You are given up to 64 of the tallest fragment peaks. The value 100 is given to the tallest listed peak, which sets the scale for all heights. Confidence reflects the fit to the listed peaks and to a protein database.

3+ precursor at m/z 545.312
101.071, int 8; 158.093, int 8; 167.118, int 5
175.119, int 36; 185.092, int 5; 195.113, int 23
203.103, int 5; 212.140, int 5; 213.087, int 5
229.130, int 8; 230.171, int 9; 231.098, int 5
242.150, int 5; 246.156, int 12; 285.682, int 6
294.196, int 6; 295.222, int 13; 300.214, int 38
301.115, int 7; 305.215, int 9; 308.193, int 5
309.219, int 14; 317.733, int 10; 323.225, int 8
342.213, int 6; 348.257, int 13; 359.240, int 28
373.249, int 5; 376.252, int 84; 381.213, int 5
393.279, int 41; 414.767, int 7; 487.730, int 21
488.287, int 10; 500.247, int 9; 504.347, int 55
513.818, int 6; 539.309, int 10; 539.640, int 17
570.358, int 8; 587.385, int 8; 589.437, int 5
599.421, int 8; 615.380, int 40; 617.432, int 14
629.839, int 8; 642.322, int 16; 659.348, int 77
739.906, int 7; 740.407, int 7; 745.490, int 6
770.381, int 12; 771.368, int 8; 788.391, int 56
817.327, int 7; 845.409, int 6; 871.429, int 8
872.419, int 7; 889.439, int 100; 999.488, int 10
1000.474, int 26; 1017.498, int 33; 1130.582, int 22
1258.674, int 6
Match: AK(tmtpro)LQTENGELAR
Chance of being right: 0.99
Modifications: a TMTpro tag on K2
Calculated monoisotopic mass: 1632.9120 Da
Cleavages seen: 9 of 11
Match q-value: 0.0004
Protein's organism: Mus musculus
Neutral mass: 1632.914 Da
Peaks accounted for:
101.071,imm(Q)
158.093,y1-NH3
175.119,y1
203.103,internal TE-CO
213.087,internal TE-H2O
229.130,y2-NH3
231.098,internal TE
242.150,internal LQ
246.156,y2
300.214,b3-H2O²⁺
301.115,internal ENG
305.215,whole tag
309.219,b3²⁺
342.213,y3-NH3
359.240,y3
373.249,b4²⁺
414.767,b5-H2O²⁺
488.287,y4
500.247,y9-H2O²⁺
504.347,b2
539.309,p-H2O³⁺
539.640,p-NH3³⁺
589.437,a3
599.421,b3-H2O
617.432,b3
629.839,b9-NH3²⁺
642.322,y6-NH3
659.348,y6
745.490,b4
770.381,y7-H2O
771.368,y7-NH3
788.391,y7
871.429,y8-H2O
872.419,y8-NH3
889.439,y8
999.488,y9-H2O
1000.474,y9-NH3
1017.498,y9
1130.582,y10

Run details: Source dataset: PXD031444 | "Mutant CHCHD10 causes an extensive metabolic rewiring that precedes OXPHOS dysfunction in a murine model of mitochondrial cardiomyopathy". The sample was taken from Mus musculus. Proteins were cut into peptides with trypsin. MS instrument: Orbitrap Fusion Lumos | fragmentation: HCD.